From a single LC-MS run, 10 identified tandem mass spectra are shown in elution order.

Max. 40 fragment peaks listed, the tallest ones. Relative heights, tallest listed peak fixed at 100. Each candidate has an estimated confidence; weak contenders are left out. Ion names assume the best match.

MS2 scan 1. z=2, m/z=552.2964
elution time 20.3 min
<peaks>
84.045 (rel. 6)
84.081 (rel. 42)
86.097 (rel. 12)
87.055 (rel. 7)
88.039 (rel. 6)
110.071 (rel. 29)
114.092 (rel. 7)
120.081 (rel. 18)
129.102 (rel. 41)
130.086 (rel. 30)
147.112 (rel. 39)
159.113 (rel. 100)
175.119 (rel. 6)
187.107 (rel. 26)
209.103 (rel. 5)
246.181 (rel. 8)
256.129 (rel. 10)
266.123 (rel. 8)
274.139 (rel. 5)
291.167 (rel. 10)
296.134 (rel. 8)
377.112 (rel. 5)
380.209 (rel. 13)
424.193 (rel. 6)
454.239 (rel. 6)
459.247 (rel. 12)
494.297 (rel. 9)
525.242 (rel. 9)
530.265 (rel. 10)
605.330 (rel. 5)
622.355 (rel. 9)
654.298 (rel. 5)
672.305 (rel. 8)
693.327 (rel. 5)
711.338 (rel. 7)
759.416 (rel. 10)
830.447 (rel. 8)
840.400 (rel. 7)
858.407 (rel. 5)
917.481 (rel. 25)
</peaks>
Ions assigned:
  147.112 y1+ +K
  246.181 y2+ +V
  494.297 y4+ +TF
  622.355 y5+ +Q
  759.416 y6+ +H
  380.209 y6++
  830.447 y7+ +A
  917.481 y8+ +S
  459.247 y8++
  187.107 b2+ +SV
  274.139 b3+ +S
  711.338 b7+
  858.407 b8+ +F
  129.102 y1-H2O+
  130.086 y1-NH3+
  605.330 y5-NH3+
  256.129 b3-H2O+
  693.327 b7-H2O+
  840.400 b8-H2O+
  159.113 a2+
  209.103 internal AH
  266.123 internal HQ
  296.134 internal SAH
  424.193 internal SAHQ
  84.045 immonium Q-NH3
  84.081 immonium K-NH3
  110.071 immonium H
  120.081 immonium F
Proposed peptides:
* SVSAHQTFVK (99%)
PTMs: none; Theoretical neutral mass: 1102.5771 Da; Explained intensity: 85%

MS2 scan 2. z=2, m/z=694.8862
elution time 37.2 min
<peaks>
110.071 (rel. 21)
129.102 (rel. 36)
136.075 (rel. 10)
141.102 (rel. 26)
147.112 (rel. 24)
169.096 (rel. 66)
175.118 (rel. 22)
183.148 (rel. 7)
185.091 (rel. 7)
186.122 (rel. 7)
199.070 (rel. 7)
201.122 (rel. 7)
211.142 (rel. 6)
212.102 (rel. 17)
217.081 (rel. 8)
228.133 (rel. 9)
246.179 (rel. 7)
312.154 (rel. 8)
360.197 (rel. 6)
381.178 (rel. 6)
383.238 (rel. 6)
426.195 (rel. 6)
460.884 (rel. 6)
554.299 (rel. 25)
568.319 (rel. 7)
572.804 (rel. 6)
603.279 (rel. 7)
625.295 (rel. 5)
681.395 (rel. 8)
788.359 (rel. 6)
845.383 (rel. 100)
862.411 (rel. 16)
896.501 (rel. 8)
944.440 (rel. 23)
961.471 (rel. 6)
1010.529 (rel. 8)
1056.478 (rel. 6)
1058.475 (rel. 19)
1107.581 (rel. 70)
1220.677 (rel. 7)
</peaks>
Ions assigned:
  147.112 y1+ +K
  246.179 y2+ +V
  383.238 y3+ +H
  568.319 y5+ +AN
  681.395 y6+ +L
  896.501 y8+ +SQ
  1010.529 y9+ +N
  1107.581 y10+ +P
  554.299 y10++
  1220.677 y11+ +L
  169.096 b2+ +AP
  129.102 y1-H2O+
  141.102 a2+
  183.148 internal PL-CO
  211.142 internal PL
  212.102 internal PN
  110.071 immonium H
Proposed peptides:
* APLPNSQLANHVK (99%)
PTMs: none; Theoretical neutral mass: 1387.7572 Da; Explained intensity: 54%

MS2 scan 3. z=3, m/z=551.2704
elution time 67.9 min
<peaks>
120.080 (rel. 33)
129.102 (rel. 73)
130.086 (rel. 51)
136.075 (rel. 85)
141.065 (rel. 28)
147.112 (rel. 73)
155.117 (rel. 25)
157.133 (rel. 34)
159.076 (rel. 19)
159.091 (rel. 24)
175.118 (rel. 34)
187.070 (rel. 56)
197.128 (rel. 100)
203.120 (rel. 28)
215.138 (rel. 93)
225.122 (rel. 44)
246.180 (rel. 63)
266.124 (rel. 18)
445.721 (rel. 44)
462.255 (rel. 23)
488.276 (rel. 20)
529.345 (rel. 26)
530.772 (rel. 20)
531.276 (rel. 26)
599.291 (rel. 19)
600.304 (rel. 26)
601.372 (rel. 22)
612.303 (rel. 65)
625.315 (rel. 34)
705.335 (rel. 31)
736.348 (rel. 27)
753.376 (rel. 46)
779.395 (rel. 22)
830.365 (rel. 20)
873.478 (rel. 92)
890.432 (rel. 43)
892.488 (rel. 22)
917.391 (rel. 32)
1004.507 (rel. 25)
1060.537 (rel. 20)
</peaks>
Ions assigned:
  147.112 y1+ +K
  246.180 y2+ +V
  462.255 y4+ +SE
  625.315 y5+ +Y
  753.376 y6+ +Q
  890.432 y7+ +H
  445.721 y7++
  1060.537 y9+ +GL
  530.772 y9++
  612.303 y10++ +Y
  705.335 y12++ +GE
  129.102 y1-H2O+
  130.086 y1-NH3+
  736.348 y6-NH3+
  225.122 b2-H2O+
  215.138 a2+
  159.076 internal GE-CO
  187.070 internal GE
  266.124 internal HQ
  136.075 immonium Y
  531.276 y9++ isotope
Proposed peptides:
* ELGEYGLHQYSEVK (99%)
PTMs: none; Theoretical neutral mass: 1650.7890 Da; Explained intensity: 60%

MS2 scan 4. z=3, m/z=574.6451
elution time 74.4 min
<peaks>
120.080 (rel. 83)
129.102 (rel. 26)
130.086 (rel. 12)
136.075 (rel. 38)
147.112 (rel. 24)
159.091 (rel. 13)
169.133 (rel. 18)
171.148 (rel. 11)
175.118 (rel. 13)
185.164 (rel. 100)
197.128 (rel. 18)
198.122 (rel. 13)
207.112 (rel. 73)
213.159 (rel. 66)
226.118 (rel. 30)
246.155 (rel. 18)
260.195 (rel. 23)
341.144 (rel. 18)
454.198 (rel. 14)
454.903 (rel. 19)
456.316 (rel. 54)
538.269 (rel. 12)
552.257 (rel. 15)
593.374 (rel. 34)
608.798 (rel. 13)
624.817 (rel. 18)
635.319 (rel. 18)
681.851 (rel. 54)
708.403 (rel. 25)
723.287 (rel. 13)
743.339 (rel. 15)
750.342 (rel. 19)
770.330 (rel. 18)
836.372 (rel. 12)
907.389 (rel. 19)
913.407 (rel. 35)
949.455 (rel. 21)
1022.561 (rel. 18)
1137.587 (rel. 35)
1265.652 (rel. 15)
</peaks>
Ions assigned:
  147.112 y1+ +K
  260.195 y2+ +I
  456.316 y4+ +PV
  593.374 y5+ +H
  708.403 y6+ +D
  1022.561 y9+ +NTV
  1137.587 y10+ +D
  1265.652 y11+ +Q
  681.851 y12++ +P
  454.903 y12+++
  213.159 b2+ +VL
  129.102 y1-H2O+
  130.086 y1-NH3+
  624.817 y11-NH3++
  185.164 a2+
  169.133 internal PV-CO
  197.128 internal PV
  198.122 internal PQ-CO
  226.118 internal PQ
  341.144 internal PQD
  120.080 immonium F
Proposed peptides:
* VLFPQDNTVDHPVIK (99%)
PTMs: none; Theoretical neutral mass: 1720.9148 Da; Explained intensity: 64%

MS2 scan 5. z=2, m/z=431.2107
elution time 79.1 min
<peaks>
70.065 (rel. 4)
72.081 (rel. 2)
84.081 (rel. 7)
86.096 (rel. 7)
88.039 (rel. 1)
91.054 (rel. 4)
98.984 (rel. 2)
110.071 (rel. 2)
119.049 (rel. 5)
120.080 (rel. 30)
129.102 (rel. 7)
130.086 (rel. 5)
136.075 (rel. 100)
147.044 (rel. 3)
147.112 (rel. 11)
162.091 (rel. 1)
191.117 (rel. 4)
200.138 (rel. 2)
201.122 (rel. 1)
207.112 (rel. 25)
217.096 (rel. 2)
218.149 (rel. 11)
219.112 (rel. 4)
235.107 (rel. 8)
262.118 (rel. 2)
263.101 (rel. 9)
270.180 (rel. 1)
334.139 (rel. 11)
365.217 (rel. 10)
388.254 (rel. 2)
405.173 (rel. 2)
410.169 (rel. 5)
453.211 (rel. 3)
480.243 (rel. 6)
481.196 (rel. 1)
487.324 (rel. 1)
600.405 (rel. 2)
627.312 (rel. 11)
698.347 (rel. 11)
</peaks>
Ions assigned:
  147.112 y1+ +K
  218.149 y2+ +A
  365.217 y3+ +F
  480.243 y4+ +D
  627.312 y5+ +F
  698.347 y6+ +A
  235.107 b2+ +YA
  129.102 y1-H2O+
  130.086 y1-NH3+
  200.138 y2-H2O+
  201.122 y2-NH3+
  217.096 b2-H2O+
  207.112 a2+
  191.117 internal AF-CO
  219.112 internal AF
  263.101 internal FD
  334.139 internal AFD
  410.169 internal FDF
  84.081 immonium K-NH3
  88.039 immonium D
  120.080 immonium F
  136.075 immonium Y
Proposed peptides:
* YAFDFAK (99%)
PTMs: none; Theoretical neutral mass: 860.4069 Da; Explained intensity: 86%

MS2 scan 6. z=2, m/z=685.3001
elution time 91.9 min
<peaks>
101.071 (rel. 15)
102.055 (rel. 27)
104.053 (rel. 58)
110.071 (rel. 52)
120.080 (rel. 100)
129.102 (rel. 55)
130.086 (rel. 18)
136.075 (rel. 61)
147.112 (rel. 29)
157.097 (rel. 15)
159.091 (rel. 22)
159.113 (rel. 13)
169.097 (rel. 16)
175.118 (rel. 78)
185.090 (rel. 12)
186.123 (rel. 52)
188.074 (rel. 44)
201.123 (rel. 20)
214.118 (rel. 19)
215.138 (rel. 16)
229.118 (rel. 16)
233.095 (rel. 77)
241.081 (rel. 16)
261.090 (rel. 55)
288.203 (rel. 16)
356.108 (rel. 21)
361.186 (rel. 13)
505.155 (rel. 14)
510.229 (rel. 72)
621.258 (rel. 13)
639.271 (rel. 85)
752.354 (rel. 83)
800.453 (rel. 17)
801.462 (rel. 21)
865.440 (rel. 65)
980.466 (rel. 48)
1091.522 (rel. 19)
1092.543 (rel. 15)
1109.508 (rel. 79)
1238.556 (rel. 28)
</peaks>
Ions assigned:
  175.118 y1+ +R
  510.229 y4+ +GYD
  639.271 y5+ +E
  752.354 y6+ +L
  865.440 y7+ +L
  980.466 y8+ +D
  1109.508 y9+ +E
  1238.556 y10+ +E
  261.090 b2+ +ME
  505.155 b4+ +ED
  621.258 y5-H2O+
  233.095 a2+
  201.123 internal DL-CO
  229.118 internal DL
  102.055 immonium E
  104.053 immonium M
  136.075 immonium Y
Proposed peptides:
* MEEDLLEGYDR (99%)
PTMs: none; Theoretical neutral mass: 1368.5867 Da; Explained intensity: 59%

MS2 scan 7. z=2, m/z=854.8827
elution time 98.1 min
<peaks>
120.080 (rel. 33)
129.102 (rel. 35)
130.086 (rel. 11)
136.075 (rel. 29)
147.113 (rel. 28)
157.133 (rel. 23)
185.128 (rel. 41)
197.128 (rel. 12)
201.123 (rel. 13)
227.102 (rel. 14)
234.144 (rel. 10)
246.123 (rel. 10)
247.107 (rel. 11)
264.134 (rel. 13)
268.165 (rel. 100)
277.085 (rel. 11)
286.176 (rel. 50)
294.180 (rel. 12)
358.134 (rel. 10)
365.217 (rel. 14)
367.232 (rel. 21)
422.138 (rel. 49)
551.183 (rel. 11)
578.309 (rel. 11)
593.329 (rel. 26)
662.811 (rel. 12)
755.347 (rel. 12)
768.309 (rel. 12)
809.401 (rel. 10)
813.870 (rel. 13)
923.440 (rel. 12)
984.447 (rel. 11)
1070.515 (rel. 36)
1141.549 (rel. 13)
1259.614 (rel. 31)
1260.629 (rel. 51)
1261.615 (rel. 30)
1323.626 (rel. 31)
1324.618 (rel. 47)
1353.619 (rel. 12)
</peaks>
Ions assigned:
  147.113 y1+ +K
  294.180 y2+ +F
  365.217 y3+ +A
  593.329 y5+ +LD
  809.401 y7+ +SE
  923.440 y8+ +N
  1070.515 y9+ +F
  1141.549 y10+ +A
  129.102 y1-H2O+
  130.086 y1-NH3+
  422.138 b3-NH3+
  551.183 b4-NH3+
  264.134 a2+
  120.080 immonium F
  136.075 immonium Y
Proposed peptides:
* QYM(ox)EAFNSELDAFK (99%)
PTMs: oxidation on M3; Theoretical neutral mass: 1707.7450 Da; Explained intensity: 36%

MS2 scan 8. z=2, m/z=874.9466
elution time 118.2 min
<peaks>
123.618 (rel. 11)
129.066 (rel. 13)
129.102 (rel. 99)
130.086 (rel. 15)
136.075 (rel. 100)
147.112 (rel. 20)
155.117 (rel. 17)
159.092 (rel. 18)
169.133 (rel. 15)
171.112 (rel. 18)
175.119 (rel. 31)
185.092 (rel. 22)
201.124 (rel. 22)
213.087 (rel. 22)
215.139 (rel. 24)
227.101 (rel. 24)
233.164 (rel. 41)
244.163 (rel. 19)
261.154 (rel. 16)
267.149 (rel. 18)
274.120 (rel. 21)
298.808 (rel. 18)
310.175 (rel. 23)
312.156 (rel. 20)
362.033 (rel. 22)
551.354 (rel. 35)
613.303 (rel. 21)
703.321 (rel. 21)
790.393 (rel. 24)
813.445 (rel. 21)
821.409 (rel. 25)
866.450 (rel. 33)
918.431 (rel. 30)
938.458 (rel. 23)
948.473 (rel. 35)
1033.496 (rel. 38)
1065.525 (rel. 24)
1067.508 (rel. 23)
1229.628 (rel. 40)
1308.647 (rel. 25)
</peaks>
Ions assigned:
  147.112 y1+ +K
  310.175 y2+ +Y
  551.354 y4+ +KL
  813.445 y6+ +FD
  1229.628 y10+
  821.409 b7+
  129.102 y1-H2O+
  130.086 y1-NH3+
  918.431 b8-H2O+
  136.075 immonium Y
Proposed peptides:
* QPFFSTIDFDKLYK (90%)
PTMs: none; Theoretical neutral mass: 1747.8821 Da; Explained intensity: 37%

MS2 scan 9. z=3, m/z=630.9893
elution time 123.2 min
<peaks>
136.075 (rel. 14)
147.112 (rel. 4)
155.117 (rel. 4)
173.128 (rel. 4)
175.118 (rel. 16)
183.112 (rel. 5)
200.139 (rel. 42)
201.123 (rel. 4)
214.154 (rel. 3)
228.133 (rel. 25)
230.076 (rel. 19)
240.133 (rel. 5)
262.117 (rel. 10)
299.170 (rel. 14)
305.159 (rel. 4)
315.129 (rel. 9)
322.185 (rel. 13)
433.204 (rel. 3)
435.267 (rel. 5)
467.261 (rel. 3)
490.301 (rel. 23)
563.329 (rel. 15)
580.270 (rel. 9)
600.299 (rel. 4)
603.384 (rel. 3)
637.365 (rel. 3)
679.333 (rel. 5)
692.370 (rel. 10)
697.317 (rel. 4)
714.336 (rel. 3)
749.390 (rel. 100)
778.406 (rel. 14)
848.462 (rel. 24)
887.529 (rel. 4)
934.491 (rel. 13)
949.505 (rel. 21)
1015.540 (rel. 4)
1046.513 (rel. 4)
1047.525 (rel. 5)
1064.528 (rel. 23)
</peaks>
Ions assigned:
  175.118 y1+ +R
  322.185 y2+ +F
  435.267 y3+ +I
  563.329 y4+ +Q
  692.370 y5+ +E
  749.390 y6+ +G
  848.462 y7+ +V
  949.505 y8+ +T
  1064.528 y9+ +D
  228.133 b2+ +NL
  299.170 b3+ +A
  600.299 b6+ +SVD
  714.336 b7+ +N
  305.159 y2-NH3+
  1046.513 y9-H2O+
  467.261 b5-H2O+
  697.317 b7-NH3+
  200.139 a2+
  173.128 internal TV-CO
  183.112 internal TV-H2O
  201.123 internal TV
  230.076 internal DN
  315.129 internal GEQ
  1047.525 y9-H2O+ isotope
Proposed peptides:
* NLASVDNLDTVGEQIFR (99%)
PTMs: none; Theoretical neutral mass: 1889.9483 Da; Explained intensity: 76%

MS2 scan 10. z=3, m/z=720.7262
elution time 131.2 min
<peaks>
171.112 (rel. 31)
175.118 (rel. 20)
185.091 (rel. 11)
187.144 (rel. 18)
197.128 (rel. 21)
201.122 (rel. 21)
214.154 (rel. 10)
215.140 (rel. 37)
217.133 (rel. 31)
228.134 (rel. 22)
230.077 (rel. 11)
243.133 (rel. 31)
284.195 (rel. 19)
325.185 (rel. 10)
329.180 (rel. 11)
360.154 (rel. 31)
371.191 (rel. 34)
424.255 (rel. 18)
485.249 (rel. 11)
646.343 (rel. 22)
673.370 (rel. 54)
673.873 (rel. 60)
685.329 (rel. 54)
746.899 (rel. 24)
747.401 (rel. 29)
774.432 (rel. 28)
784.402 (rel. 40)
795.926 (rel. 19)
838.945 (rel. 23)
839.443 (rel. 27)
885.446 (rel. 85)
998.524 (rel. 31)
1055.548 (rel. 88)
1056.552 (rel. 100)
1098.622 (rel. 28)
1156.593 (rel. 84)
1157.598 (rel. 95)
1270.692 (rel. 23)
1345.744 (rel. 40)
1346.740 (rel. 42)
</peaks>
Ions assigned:
  646.343 y5+
  774.432 y6+ +K
  1345.744 y11+
  673.370 y11++
  746.899 y12++ +F
  838.945 y14++ +SP
  243.133 b2+ +IE
  371.191 b3+ +Q
  998.524 b17-H2O++
  215.140 a2+
  329.180 internal QIS
  360.154 internal PFD
  673.873 y11++ isotope
  747.401 y12++ isotope
  839.443 y14++ isotope
  1346.740 y11+ isotope
Proposed peptides:
* IEQISPFPFDLVKEEIQK (90%)
PTMs: none; Theoretical neutral mass: 2159.1514 Da; Explained intensity: 38%

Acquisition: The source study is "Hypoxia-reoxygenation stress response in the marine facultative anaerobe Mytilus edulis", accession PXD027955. The sample under study is from Mytilus edulis. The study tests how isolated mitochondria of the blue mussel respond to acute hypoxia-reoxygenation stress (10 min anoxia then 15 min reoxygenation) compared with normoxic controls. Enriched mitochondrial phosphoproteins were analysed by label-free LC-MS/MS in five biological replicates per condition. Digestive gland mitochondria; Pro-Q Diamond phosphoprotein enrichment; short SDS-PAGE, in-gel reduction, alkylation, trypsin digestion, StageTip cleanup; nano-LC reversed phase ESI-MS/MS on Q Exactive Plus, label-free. Sample conditions: material: digestive gland mitochondria; extract: phosphoprotein enrichment; treatment: normoxic control. The protein sample was treated with trypsin for digestion.